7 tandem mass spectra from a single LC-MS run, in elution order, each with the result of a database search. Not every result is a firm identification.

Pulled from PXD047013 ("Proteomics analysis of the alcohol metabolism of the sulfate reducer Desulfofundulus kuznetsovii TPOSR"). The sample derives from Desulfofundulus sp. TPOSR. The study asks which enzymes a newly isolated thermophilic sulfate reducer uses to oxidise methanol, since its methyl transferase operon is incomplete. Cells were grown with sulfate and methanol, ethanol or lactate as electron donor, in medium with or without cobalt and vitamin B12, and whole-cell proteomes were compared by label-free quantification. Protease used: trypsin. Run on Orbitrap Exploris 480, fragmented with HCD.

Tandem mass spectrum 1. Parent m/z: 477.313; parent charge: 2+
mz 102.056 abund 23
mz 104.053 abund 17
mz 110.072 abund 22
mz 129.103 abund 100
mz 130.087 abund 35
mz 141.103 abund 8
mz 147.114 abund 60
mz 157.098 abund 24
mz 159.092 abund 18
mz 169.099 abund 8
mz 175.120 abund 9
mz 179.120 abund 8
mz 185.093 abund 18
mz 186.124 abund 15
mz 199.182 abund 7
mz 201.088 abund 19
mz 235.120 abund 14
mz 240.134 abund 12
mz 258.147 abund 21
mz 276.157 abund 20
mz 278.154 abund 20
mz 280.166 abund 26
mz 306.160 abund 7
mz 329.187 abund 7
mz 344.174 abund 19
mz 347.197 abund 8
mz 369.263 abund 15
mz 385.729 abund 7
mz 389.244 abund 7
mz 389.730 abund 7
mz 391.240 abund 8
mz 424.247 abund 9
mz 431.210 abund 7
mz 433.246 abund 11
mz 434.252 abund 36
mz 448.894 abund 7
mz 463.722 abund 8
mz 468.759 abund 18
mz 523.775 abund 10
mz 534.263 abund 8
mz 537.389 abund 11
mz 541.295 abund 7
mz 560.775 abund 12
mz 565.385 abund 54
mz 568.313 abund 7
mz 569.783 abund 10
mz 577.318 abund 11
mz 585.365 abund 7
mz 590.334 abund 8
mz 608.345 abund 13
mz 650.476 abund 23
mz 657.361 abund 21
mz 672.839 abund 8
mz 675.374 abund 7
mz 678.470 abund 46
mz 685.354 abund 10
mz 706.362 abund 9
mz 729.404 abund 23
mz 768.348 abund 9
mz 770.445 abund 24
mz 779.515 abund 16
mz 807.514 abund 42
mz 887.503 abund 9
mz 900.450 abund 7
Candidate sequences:
1) RVIPVLEK (more likely than not, 65%)
Matched peaks: immonium E (102.056) | y1-H2O (129.103) | y1-NH3 (130.087) | y1 (147.114) | y2-H2O (258.147) | y2 (276.157) | b3 (369.263) | y3 (389.244) | a5 (537.389) | b5 (565.385) | y5 (585.365) | a6 (650.476) | b6 (678.470) | y7-H2O (779.515) | b7 (807.514)

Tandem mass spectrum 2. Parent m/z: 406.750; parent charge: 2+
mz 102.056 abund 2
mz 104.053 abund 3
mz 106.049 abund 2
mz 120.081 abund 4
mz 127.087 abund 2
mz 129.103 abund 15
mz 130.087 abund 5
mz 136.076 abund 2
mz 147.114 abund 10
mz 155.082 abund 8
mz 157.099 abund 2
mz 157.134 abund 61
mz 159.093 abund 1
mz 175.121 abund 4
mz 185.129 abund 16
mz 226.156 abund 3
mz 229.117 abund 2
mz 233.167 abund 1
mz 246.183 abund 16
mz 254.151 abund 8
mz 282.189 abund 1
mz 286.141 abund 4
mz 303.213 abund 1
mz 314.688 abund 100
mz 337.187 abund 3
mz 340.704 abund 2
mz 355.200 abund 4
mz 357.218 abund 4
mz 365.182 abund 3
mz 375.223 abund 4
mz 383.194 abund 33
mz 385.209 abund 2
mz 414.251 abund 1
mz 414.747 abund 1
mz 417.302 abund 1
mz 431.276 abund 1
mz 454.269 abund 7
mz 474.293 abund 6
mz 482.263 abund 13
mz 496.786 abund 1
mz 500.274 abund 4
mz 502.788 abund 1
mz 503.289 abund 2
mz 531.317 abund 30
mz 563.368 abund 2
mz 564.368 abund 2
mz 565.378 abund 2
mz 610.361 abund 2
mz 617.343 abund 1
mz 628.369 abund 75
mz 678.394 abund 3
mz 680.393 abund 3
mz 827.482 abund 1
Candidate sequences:
1) ALPGVEVK (highly likely, 95%)
Matched peaks: immonium E (102.056) | int. PG-CO (127.087) | y1-H2O (129.103) | y1-NH3 (130.087) | y1 (147.114) | int. PG (155.082) | int. GV (157.099) | a2 (157.134) | b2 (185.129) | int. VE (229.117) | y2 (246.183) | int. PGV (254.151) | int. GVE (286.141) | y6 2+ (314.688) | y3-H2O (357.218) | y3 (375.223) | int. PGVE (383.194) | int. GVEV (385.209) | y4 (474.293) | int. PGVEV (482.263) | y5 (531.317) | y6-H2O (610.361) | y6 (628.369)

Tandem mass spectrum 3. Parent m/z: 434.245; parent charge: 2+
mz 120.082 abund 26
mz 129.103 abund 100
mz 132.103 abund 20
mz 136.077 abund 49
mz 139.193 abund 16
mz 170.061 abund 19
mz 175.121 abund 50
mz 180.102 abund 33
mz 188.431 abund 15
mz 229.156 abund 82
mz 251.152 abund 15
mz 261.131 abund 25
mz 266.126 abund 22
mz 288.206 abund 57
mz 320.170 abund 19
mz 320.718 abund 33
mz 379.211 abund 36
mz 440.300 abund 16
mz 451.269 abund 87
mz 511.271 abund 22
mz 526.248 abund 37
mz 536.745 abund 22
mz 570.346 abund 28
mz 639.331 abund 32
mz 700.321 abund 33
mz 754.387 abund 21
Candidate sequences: no peptide assigned

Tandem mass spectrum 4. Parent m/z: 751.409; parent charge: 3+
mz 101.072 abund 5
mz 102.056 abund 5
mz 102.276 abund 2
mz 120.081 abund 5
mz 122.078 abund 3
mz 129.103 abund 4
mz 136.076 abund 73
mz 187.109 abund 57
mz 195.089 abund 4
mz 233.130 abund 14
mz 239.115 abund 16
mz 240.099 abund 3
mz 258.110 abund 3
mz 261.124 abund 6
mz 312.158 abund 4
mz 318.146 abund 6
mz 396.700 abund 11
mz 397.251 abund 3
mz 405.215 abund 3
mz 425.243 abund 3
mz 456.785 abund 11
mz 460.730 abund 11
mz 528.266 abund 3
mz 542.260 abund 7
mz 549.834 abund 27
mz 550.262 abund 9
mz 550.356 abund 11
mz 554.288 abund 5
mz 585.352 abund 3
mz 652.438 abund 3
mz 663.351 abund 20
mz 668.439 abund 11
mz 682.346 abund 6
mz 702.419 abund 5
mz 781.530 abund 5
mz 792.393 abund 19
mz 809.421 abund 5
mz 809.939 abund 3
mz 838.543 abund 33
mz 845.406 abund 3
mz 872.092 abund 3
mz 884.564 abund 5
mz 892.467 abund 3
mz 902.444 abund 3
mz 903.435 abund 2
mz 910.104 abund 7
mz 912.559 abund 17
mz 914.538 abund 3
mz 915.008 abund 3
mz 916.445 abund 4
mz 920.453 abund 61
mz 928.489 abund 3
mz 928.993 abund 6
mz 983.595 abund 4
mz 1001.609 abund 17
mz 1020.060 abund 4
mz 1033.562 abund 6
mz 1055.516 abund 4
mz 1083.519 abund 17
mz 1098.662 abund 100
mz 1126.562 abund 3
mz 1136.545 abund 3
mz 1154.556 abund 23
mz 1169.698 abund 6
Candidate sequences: unassigned

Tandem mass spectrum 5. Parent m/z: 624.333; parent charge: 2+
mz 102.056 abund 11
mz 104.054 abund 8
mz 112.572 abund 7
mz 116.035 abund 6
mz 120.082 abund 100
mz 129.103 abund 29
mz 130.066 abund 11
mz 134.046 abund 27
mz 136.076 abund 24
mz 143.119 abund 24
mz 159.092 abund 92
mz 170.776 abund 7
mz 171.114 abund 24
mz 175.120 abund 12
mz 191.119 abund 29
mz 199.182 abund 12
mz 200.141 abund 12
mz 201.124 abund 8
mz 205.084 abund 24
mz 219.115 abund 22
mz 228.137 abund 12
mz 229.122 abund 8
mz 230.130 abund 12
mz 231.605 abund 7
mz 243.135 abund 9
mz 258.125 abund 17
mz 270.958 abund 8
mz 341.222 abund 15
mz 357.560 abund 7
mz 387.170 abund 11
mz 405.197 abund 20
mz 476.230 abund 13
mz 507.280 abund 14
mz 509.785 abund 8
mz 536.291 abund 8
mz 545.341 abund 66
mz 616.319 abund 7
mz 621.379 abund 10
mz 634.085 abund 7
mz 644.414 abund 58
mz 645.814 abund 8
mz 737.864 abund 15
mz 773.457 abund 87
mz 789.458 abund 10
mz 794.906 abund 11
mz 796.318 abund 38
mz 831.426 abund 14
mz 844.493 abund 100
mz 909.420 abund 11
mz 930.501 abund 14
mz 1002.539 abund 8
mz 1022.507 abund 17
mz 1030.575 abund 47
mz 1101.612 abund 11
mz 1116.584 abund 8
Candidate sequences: unidentified

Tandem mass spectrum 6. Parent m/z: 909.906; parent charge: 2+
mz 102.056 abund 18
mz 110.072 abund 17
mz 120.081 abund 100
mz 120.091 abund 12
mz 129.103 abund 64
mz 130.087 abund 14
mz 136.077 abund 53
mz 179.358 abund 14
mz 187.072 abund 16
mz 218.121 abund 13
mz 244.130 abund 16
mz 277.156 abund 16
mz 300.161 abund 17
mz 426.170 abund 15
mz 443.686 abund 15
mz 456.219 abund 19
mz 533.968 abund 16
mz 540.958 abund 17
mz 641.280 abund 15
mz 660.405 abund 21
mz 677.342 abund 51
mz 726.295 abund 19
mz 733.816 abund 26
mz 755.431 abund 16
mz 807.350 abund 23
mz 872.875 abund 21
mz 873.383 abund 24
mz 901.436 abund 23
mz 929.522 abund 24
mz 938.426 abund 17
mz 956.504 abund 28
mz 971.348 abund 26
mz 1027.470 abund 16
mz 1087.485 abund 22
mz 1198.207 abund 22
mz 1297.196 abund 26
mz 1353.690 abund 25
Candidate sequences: no reliable match

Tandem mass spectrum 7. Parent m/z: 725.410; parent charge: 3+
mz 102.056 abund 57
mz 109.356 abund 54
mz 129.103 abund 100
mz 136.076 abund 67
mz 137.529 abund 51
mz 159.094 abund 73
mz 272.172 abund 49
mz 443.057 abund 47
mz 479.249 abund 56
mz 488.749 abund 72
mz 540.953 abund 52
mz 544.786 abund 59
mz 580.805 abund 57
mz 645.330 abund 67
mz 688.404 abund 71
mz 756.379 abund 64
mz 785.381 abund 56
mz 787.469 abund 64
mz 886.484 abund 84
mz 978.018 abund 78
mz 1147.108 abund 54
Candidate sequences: unidentified